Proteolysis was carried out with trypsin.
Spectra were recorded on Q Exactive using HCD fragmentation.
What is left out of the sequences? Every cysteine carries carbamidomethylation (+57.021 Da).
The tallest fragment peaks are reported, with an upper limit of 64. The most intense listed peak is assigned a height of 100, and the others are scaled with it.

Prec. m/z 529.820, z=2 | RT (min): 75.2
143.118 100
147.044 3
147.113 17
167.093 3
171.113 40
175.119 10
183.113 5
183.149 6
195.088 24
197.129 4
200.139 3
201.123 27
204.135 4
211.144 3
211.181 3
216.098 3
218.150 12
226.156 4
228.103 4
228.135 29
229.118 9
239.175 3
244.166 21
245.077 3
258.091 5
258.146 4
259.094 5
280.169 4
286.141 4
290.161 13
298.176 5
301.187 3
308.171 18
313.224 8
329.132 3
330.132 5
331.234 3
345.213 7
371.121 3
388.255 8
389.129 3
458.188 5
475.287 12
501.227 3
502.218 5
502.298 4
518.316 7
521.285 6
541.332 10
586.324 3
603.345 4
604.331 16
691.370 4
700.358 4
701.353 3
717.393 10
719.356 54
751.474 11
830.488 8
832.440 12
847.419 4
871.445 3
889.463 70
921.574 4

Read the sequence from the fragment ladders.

Precursor m/z 529.820, charge 2+, neutral mass 1057.625 Da.

The y series is read from the C-terminus and starts from water plus a proton (19.018):
y1 147.113: +128.095 = K
y2 244.166: +97.053 = P
y3 345.213: +101.047 = T
y5 541.332: +196.119 = maybe P + V; order not shown
y7 751.474: +210.142 = maybe L/I + P; order not shown
y9 921.574: +170.100 = maybe A + V, or G + L/I; order not shown
Remainder from the last y ion to MH+: 137.06 = H

b ions read from the N-terminal end; the starting point is a proton (1.007):
b2 195.088: +194.081 = maybe G + H; order not shown
b3 308.171: +113.083 = L/I

Joining the ladders at b 195.088 and y 921.574: 57.02 = G

Combined: HGL(210.142 Da)(196.119 Da)TPK. These steps give only the mass of each gap. Leu and Ile weigh the same, so both are written L.

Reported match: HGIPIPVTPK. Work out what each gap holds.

- PI: calculated 210.137, observed 210.142
- PV: calculated 196.121, observed 196.119
Its calculated mass is 1057.628 Da, and the precursor gives 1057.625.

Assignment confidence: very high
Annotated peaks: 147.113 y1, 167.093 a2, 195.088 b2, 226.156 y2-H2O, 244.166 y2, 290.161 b3-H2O, 308.171 b3, 345.213 y3, 541.332 y5, 751.474 y7, 921.574 y9